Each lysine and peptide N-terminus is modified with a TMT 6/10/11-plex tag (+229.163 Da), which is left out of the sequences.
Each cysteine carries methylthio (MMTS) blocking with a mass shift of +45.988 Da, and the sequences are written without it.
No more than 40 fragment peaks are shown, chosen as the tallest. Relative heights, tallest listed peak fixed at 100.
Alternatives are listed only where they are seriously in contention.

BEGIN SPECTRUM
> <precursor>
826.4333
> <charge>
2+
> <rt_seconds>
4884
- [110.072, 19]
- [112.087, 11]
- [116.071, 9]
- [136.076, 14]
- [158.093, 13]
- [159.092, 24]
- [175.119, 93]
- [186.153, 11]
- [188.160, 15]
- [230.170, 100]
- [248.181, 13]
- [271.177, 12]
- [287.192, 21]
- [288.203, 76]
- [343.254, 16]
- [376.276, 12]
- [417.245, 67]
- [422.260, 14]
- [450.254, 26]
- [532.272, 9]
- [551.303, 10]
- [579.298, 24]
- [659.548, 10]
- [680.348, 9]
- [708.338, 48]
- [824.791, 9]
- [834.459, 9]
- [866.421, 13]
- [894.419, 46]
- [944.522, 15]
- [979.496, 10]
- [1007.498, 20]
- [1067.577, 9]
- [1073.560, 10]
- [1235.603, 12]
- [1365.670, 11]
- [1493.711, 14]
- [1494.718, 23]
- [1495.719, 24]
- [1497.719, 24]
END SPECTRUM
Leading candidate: GYEEWLLN(deam)EIR (99%)
PTMs: deamidation on N8; Molecular formula: C73[13C]4H115N16[15N]O23; Theoretical neutral mass: 1650.8456 Da; Error: +3.9 ppm; Cleavages seen: 10 of 10; Measured neutral mass: 1650.852 Da; Order taken from the database: none
Fragment matches: [(230.170, "cleaved tag"), (175.119, "y1"), (288.203, "y2"), (417.245, "y3"), (708.338, "b4"), (894.419, "b5"), (450.254, "b2"), (579.298, "b3"), (159.092, "imm W"), (287.192, "b1"), (1007.498, "b6"), (944.522, "y7"), (136.076, "imm Y"), (422.260, "a2"), (158.093, "y1-NH3"), (866.421, "a5"), (1235.603, "b8"), (271.177, "y2-NH3"), (112.087, "imm R-NH3"), (1365.670, "y10"), (1073.560, "y8"), (551.303, "a3"), (532.272, "y4"), (680.348, "a4")]

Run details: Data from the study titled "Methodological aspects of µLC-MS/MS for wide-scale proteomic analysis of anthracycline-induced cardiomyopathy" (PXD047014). Species sampled: Oryctolagus cuniculus. The sample: strain: New Zealand White; material: left ventricular myocardium; tmt channels: daunorubicin-treated and saline control, 3 animals each. The proteins underwent trypsin digestion. The fragmentation method was HCD, and the measurements were made on Q Exactive.